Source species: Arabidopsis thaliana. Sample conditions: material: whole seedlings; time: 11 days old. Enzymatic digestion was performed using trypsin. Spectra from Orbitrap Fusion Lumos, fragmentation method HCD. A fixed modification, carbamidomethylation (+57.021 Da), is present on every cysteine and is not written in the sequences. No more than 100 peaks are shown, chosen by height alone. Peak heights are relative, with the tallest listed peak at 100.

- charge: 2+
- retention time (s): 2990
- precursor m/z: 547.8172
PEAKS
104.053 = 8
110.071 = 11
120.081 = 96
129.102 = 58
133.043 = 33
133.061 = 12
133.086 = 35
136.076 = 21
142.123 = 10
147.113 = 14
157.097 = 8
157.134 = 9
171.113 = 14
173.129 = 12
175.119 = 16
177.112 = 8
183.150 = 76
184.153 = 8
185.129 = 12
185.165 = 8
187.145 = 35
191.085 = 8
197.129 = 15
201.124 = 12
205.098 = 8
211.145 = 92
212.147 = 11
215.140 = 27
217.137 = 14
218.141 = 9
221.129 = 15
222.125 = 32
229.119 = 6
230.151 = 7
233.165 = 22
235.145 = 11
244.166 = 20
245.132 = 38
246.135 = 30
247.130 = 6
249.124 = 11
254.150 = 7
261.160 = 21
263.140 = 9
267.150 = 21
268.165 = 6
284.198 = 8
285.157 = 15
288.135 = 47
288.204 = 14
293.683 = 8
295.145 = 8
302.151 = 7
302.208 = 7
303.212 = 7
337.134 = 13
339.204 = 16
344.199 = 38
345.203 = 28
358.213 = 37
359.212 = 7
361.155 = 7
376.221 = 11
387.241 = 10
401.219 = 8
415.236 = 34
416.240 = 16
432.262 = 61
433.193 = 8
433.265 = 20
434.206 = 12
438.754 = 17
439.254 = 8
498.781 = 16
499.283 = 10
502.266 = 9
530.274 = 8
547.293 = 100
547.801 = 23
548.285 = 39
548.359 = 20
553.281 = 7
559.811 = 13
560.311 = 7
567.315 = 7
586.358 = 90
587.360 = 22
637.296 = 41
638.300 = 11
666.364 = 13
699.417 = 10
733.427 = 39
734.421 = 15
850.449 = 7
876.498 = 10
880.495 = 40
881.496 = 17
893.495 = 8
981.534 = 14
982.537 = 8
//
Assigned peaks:
  147.11 y1
  376.22 y3
  586.36 y5
  293.68 y5^2+
  733.43 y6
  880.50 y7
  981.53 y8
  215.14 b2
  129.10 y1-H2O
  230.15 y2-H2O
  358.21 y3-H2O
  197.13 b2-H2O
  344.20 b3-H2O
  187.15 a2
  339.20 int PIQ
  120.08 imm. F
  587.36 y5 isotope
  881.50 y7 isotope
  982.54 y8 isotope
ID: LTFFPIQTK (confidence 99%)
PTMs: none | Chemical formula: C54H83N11O13 | Bond coverage: 6 of 8 | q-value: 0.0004 | Measured neutral mass: 1093.620 Da